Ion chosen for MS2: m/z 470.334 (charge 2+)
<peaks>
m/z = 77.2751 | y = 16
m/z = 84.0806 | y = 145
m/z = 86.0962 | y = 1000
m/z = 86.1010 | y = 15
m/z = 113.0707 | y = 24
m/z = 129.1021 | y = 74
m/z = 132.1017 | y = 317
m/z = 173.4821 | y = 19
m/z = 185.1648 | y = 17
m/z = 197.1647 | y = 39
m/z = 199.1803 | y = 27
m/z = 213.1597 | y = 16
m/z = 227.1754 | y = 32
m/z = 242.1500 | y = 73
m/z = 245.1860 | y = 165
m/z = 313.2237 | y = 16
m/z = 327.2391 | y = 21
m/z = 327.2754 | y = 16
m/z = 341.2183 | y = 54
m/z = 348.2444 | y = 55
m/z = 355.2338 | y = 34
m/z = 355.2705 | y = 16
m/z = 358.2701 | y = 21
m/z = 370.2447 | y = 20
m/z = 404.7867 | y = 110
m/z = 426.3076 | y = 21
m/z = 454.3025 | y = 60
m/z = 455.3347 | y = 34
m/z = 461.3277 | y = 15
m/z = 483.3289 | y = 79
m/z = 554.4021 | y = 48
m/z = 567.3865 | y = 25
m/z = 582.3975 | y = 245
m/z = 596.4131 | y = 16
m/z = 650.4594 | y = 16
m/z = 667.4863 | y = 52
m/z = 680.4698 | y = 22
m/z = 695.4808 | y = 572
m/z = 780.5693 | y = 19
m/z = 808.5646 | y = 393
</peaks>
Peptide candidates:
#1 KLGALVLLL 70%
#2 KQLLVILL 30%
Marked peaks (best match):
<peaks>
m/z = 77.2751 | y = 16 | ion = n/a
m/z = 84.0806 | y = 145 | ion = imm. K-17
m/z = 86.0962 | y = 1000 | ion = imm. L/I
m/z = 86.1010 | y = 15 | ion = n/a
m/z = 113.0707 | y = 24 | ion = n/a
m/z = 129.1021 | y = 74 | ion = n/a
m/z = 132.1017 | y = 317 | ion = y1
m/z = 173.4821 | y = 19 | ion = n/a
m/z = 185.1648 | y = 17 | ion = int. LV-28
m/z = 197.1647 | y = 39 | ion = n/a
m/z = 199.1803 | y = 27 | ion = n/a
m/z = 213.1597 | y = 16 | ion = int. LV
m/z = 227.1754 | y = 32 | ion = y2-18
m/z = 242.1500 | y = 73 | ion = int. LGA
m/z = 245.1860 | y = 165 | ion = y2
m/z = 313.2237 | y = 16 | ion = n/a
m/z = 327.2391 | y = 21 | ion = n/a
m/z = 327.2754 | y = 16 | ion = n/a
m/z = 341.2183 | y = 54 | ion = int. GALV
m/z = 348.2444 | y = 55 | ion = b7^2
m/z = 355.2338 | y = 34 | ion = int. LGAL
m/z = 355.2705 | y = 16 | ion = n/a
m/z = 358.2701 | y = 21 | ion = y3
m/z = 370.2447 | y = 20 | ion = b4
m/z = 404.7867 | y = 110 | ion = b8^2
m/z = 426.3076 | y = 21 | ion = n/a
m/z = 454.3025 | y = 60 | ion = n/a
m/z = 455.3347 | y = 34 | ion = a5
m/z = 461.3277 | y = 15 | ion = precursor-18^2
m/z = 483.3289 | y = 79 | ion = b5
m/z = 554.4021 | y = 48 | ion = a6
m/z = 567.3865 | y = 25 | ion = n/a
m/z = 582.3975 | y = 245 | ion = b6
m/z = 596.4131 | y = 16 | ion = n/a
m/z = 650.4594 | y = 16 | ion = n/a
m/z = 667.4863 | y = 52 | ion = a7
m/z = 680.4698 | y = 22 | ion = n/a
m/z = 695.4808 | y = 572 | ion = b7
m/z = 780.5693 | y = 19 | ion = a8
m/z = 808.5646 | y = 393 | ion = b8
</peaks>

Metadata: Sample species: Homo sapiens. Recorded for this sample: run type: fraction series; strain: SK-N-MC expressing HLA-A*02:01; material: cells; health: Ewing sarcoma; treatment: interferon gamma; dose: 100 IU/mL; time: 24 h; extract: HLA class I peptides (bb7.2 immunoprecipitation); fraction: 8. Protease: none. The spectra come from Orbitrap Fusion, and fragmentation was by HCD.